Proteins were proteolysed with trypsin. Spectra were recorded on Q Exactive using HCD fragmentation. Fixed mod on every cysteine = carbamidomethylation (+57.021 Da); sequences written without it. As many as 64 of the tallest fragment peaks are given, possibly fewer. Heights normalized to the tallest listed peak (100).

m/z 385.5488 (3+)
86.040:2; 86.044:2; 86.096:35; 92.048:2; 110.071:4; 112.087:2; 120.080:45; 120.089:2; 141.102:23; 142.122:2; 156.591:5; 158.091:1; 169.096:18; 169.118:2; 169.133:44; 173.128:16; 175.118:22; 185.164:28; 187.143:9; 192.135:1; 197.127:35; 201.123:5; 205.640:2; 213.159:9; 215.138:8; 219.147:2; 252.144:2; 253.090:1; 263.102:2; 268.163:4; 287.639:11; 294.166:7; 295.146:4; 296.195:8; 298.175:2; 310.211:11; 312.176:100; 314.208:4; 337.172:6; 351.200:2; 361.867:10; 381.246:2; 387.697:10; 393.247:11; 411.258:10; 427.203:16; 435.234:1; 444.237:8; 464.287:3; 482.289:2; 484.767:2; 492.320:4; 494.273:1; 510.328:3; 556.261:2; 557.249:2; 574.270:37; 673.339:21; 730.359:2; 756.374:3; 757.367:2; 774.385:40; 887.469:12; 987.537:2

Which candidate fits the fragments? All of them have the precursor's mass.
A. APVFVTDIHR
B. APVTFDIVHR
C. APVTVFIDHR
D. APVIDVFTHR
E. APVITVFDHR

Final answer: E, APVITVFDHR. b and y ions matched to peaks: 7 for A, 7 for B, 8 for C, 10 for D and 15 for E.

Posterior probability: 99%
Fragment matches:
immonium L/I	86.096
immonium H	110.071
immonium R-NH3	112.087
immonium F	120.080
a2	141.102
y2^2	156.591
y1-NH3	158.091
b2	169.096
int(PV-CO)	169.133
int(TV-CO)	173.128
y1	175.118
int(VI-CO)	185.164
int(IT-CO)	187.143
int(PV)	197.127
int(TV)	201.123
int(VI)	213.159
int(IT)	215.138
int(DH)	253.090
int(FD)	263.102
b3	268.163
y4^2	287.639
y2-H2O	294.166
int(VIT-H2O)	296.195
int(PVI)	310.211
y2	312.176
int(VIT)	314.208
y5^2	337.172
y9^3	361.867
b4	381.246
y6^2	387.697
int(PVIT)	411.258
y3	427.203
y7-H2O^2	435.234
y7^2	444.237
b5-H2O	464.287
y8-H2O^2	484.767
int(PVITV)	510.328
y4-H2O	556.261
y4-NH3	557.249
y4	574.270
y5	673.339
y6-H2O	756.374
y6	774.385
y7	887.469